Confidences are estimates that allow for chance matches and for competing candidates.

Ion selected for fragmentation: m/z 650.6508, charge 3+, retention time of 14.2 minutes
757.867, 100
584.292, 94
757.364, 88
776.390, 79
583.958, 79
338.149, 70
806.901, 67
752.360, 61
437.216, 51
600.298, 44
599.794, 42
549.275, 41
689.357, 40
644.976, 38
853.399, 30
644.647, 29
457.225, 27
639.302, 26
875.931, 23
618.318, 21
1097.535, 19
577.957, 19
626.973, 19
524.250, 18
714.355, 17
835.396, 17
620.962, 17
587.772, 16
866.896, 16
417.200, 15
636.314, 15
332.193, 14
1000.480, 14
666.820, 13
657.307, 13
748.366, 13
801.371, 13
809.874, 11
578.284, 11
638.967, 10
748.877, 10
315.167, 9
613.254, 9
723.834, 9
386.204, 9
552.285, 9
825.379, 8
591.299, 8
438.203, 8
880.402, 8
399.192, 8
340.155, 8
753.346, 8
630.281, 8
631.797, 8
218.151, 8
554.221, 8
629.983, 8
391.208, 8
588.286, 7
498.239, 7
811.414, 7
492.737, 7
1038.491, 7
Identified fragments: y2 at 218.151 | y3 at 332.193 | y6 at 618.318 | y7 at 689.357 | y8 at 776.390 | y9^2 at 457.225 | y10 at 1000.480 | y11 at 1097.535 | y11^2 at 549.275 | y12^2 at 599.794 | y13^2 at 657.307 | y15^2 at 757.364 | y16^2 at 806.901 | y17^3 at 583.958 | y18^3 at 626.973 | b3 at 338.149 | b4 at 437.216 | b5 at 524.250 | b7 at 752.360 | b8 at 853.399 | b11^2 at 587.772 | b13^2 at 666.820 | b14^2 at 723.834 | b16^2 at 809.874 | b17^2 at 866.896 | y3-17 at 315.167 | y4-17 at 386.204 | y15-18^2 at 748.366 | b8-18 at 835.396 | b16-17^2 at 801.371 | precursor-18^3 at 644.647 | precursor-17^3 at 644.976 | int. SIDT at 417.200 | y17^3 13C at 584.292 | y12^2 13C at 600.298 | y15^2 13C at 757.867
Plausible peptides:
1. AEHVSIDTPSHSANTANAK - high, 99%
Molecular formula: C80H128N26O31
Share of listed intensity explained: 81%
Backbone bonds with an ion: 16 of 18
Source protein: AD domain-containing protein (B3G4T4)
Precursor neutral mass: 1948.931 Da
Order not fixed by the main ion series: T15-A16, A18-K19

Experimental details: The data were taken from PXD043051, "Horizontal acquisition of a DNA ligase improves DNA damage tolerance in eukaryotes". Sample source (organism): Adineta vaga. The peptides come from proteins digested with trypsin. Measured on timsTOF Pro.